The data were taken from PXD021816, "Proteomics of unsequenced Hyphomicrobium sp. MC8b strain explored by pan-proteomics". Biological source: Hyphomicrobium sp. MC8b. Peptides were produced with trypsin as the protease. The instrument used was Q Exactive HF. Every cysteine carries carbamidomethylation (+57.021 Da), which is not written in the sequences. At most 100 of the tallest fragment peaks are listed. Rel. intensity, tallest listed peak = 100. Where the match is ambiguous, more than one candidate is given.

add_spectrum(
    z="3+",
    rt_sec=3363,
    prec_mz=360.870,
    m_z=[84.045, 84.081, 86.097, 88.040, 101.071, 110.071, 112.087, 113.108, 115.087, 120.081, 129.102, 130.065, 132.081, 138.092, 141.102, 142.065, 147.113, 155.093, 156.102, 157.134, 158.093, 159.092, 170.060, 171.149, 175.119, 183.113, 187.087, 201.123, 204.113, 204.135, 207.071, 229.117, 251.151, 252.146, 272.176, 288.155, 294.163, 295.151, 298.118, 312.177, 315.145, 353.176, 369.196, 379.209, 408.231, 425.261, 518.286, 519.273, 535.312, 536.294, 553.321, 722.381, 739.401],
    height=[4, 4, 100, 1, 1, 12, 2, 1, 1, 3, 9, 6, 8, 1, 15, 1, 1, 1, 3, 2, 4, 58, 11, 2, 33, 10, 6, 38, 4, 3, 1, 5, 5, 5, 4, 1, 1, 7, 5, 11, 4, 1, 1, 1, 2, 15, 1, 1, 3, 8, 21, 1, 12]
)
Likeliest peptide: LDLWQLHR [70%]; alternatively IDLWQLHR [30%]
Annotation (top candidate): {"86.097": "imm(L/I)", "159.092": "imm(W)", "201.123": "a2+", "175.119": "y1+", "553.321": "y4+", "425.261": "y3+", "739.401": "y5+", "110.071": "imm(H)", "312.177": "y2+", "536.294": "y4-NH3+", "295.151": "y2-NH3+", "229.117": "b2+", "251.151": "int. LH", "158.093": "y1-NH3+", "84.045": "imm(Q-NH3)", "315.145": "int. WQ", "535.312": "y4-H2O+", "408.231": "y3-NH3+", "112.087": "imm(R-NH3)", "88.040": "imm(D)", "379.209": "int. QLH", "101.071": "imm(Q)"}